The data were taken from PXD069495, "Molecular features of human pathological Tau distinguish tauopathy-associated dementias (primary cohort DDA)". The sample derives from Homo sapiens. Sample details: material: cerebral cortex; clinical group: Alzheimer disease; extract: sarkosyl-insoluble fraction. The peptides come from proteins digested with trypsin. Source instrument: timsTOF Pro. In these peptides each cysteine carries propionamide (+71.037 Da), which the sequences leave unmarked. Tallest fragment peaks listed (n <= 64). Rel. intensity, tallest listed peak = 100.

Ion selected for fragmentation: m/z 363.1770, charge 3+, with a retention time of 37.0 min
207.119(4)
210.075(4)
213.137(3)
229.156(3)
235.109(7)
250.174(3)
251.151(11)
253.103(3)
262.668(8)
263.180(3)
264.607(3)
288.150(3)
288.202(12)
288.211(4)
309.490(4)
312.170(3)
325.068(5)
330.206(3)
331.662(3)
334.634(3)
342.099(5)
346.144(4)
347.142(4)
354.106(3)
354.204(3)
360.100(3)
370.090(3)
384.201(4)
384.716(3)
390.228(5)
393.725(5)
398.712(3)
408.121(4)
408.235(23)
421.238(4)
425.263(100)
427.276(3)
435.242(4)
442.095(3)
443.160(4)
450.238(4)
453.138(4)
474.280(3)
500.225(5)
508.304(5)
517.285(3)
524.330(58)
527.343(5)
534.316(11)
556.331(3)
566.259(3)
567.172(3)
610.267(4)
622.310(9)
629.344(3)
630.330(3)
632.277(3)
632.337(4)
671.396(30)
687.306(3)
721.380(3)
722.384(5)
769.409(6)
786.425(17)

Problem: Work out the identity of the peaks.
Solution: y2 +LR 288.202 | y3 +H 425.263 | y3^2 213.137 | y4 +V 524.330 | y4^2 262.668 | y5 +F 671.396 | y6 +D 786.425 | y3-NH3 408.235 | y6-NH3 769.409 | y6-H2O^2 384.716 | internal HL 251.151 | internal FVH 384.201

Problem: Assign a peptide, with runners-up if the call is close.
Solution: GDEDFVHLR, 99%

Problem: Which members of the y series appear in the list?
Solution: y2, y3, y4, y5 and y6.

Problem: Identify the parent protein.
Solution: Cystatin-B (CSTB, P04080), residues 60 to 68.

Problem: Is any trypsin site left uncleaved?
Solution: There are none.